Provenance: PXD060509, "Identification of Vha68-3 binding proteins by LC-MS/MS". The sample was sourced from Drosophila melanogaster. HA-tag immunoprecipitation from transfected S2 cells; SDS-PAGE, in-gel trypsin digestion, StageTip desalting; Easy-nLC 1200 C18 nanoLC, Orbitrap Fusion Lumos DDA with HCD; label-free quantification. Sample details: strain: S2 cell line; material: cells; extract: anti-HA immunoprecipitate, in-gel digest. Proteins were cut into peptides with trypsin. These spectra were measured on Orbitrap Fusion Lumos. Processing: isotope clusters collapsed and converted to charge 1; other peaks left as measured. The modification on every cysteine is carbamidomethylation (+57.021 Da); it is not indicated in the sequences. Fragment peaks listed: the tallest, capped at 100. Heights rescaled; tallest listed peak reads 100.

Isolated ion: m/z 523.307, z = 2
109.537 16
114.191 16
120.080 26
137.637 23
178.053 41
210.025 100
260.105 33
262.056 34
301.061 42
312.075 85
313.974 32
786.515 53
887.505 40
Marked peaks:
- y8+, 786.515
- b2+ +VC, 260.105
Peptide matches:
  VCLAAGLITK - 60%
  none of these - 40%
Precursor neutral mass: 1044.599 Da